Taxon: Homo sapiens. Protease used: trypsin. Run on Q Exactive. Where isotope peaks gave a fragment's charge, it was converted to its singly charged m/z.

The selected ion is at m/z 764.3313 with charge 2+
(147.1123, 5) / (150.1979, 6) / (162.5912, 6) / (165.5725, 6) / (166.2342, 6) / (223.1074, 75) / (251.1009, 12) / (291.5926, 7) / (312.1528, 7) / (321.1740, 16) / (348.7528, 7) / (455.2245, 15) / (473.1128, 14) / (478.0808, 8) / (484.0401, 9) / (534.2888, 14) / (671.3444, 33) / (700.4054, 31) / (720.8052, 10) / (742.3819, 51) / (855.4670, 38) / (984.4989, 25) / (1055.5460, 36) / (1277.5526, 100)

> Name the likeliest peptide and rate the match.
SYC(+119.00)AEIAHNVSSK
Confidence: 90%

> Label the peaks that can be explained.
147.1123	y1
223.1074	a2
251.1009	b2
321.1740	y3
473.1128	b3
534.2888	y5
671.3444	y6
720.8052	y12(2+)
742.3819	y7
855.4670	y8
984.4989	y9
1055.5460	y10
1277.5526	y11

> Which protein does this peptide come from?
Large ribosomal subunit protein eL32 (RPL32, P62910), residues 94 to 106.

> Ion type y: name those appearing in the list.
y1, y3, y5, y6, y7, y8, y9, y10, y11 and y12.

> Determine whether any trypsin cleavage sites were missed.
None were missed.